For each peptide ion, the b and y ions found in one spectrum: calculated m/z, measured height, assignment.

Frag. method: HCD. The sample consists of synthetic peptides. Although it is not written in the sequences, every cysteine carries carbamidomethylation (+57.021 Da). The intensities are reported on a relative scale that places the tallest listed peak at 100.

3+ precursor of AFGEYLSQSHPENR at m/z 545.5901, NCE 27
175.1190 3 y1
219.1128 20 b2
276.1343 7 b3
289.1619 5 y2
405.1768 3 b4
434.2070 3 y7^2
477.7230 20 y8^2
515.2573 27 y4
534.2651 17 y9^2
615.7968 32 y10^2
652.3162 6 y5
680.3180 11 y11^2
681.3243 3 b6
708.8287 100 y12^2
739.3482 10 y6
782.3630 4 y13^2
867.4067 3 y7
954.4388 10 y8

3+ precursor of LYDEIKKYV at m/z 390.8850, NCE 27
118.0863 5 y1
277.1547 3 b2
281.1496 7 y2
325.7154 6 y5^2
390.2367 6 y6^2
392.1816 2 b3
409.2445 7 y3
447.7502 33 y7^2
521.2242 3 b4
529.2819 100 y8^2
537.3395 13 y4
650.4236 7 y5
779.4662 10 y6
894.4931 10 y7

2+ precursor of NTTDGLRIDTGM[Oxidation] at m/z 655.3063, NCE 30
166.0532 61 y1
216.0979 72 b2
223.0747 54 y2
317.1456 4 b3
324.1224 24 y3
439.1493 9 y4
547.7610 4 y10^2
552.2334 6 y5
708.3345 33 y6
758.3792 13 b7
821.4186 10 y7
871.4632 8 b8
878.4400 53 y8
986.4902 24 b9
993.4670 66 y9
1087.5378 15 b10
1094.5146 100 y10
1144.5593 15 b11

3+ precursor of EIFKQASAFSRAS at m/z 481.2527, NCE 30
243.1339 5 b2
284.1479 13 y5^2
333.1881 7 y3
420.2201 78 y4
518.2973 2 b4
526.7778 13 y10^2
567.2885 100 y5
600.3120 19 y11^2
633.3355 5 b11^2
638.3256 55 y6
717.3930 3 b6
725.3577 27 y7
796.3948 9 y8
875.4622 3 b8
924.4534 16 y9

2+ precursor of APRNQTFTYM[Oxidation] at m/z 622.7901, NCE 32
166.0532 100 y1
169.0972 2 b2
325.1983 3 b3
329.1166 51 y2
334.6774 2 b6^2
408.2116 2 b7^2
430.1642 5 y3
439.2412 4 b4
458.7354 3 b8^2
567.2997 9 b5
577.2327 2 y4
668.3475 15 b6
815.4158 27 b7
916.4636 45 b8
1079.5269 23 b9

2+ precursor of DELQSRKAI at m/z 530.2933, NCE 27
132.1019 9 y1
203.1390 16 y2
245.0768 69 b2
331.2340 6 y3
351.7165 13 y6^2
358.1609 17 b3
408.2585 100 y7^2
429.2274 10 b7^2
464.7460 74 b8^2
472.7798 75 y8^2
486.2195 4 b4
487.3351 8 y4
574.3671 44 y5
702.4257 52 y6
729.3526 6 b6
815.5098 30 y7
857.4476 18 b7
928.4847 4 b8

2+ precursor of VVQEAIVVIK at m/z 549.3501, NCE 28
147.1128 6 y1
199.1441 35 b2
260.1969 8 y2
327.2027 12 b3
359.2653 12 y3
450.2816 26 y8^2
456.2453 3 b4
458.3337 22 y4
499.8159 10 y9^2
527.2824 4 b5
571.4178 10 y5
640.3665 10 b6
642.4549 26 y6
739.4349 3 b7
771.4974 52 y7
838.5033 2 b8
899.5560 100 y8
998.6245 8 y9